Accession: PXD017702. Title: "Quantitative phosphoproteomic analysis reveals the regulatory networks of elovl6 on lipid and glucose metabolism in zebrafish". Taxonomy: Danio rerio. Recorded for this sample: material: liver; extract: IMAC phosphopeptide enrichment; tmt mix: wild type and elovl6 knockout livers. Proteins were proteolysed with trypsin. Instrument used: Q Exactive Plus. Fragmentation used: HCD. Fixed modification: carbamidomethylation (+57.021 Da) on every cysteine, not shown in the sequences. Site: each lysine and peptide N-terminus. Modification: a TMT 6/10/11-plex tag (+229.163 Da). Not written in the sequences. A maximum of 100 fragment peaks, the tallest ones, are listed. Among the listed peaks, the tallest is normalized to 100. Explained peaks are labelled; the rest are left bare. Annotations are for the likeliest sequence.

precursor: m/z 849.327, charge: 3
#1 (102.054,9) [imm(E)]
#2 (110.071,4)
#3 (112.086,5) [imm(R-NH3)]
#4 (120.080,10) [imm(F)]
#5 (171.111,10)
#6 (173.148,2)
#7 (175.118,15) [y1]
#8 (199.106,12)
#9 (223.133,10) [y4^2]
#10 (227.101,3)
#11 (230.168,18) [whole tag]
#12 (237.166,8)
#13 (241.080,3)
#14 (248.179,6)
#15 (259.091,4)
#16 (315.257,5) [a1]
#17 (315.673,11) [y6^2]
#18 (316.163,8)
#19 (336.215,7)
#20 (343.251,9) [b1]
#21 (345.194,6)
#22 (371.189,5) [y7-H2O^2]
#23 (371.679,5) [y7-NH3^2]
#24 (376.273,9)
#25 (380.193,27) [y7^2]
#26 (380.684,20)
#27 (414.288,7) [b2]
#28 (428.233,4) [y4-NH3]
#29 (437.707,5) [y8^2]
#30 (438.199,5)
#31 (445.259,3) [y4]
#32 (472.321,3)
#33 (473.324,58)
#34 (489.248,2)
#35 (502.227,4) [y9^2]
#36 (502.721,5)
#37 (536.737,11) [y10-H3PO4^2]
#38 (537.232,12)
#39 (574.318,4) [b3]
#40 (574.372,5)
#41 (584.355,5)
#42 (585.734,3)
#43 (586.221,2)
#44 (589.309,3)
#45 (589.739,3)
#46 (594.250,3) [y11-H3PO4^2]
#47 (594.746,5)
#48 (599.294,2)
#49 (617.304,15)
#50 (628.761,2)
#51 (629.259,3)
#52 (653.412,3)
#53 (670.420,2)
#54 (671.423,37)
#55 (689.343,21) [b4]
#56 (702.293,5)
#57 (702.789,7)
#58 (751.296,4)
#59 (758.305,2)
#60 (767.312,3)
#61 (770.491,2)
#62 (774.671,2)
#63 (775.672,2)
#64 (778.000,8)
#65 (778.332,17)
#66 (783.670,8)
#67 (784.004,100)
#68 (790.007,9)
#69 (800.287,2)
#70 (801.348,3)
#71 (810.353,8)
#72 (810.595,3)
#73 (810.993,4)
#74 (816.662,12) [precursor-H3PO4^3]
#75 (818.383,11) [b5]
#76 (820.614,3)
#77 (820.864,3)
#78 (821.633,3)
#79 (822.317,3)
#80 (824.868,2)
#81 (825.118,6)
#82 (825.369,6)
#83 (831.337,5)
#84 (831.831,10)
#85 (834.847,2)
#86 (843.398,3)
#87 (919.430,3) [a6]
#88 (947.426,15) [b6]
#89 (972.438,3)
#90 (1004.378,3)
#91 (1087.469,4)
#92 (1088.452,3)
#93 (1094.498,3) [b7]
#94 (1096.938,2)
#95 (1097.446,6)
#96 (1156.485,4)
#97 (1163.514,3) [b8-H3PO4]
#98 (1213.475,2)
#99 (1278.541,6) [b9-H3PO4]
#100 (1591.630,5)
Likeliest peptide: IACDEEFS[+79.9663]DS[+79.9663]EDEGQGGRR
Reliability: firm
Other possibilities: nothing close
PTMs: phosphorylation on S8 and phosphorylation on S10 | Intensity explained: 31% | Bonds covered: 13 of 18 | From protein: Histone deacetylase 1 (hdac1, A0A2R8QIW0) | Protein's organism: Danio rerio | Measured neutral mass: 2544.959 Da | Stretches of unproven order: S8-S10, G14-Q15, G16-R18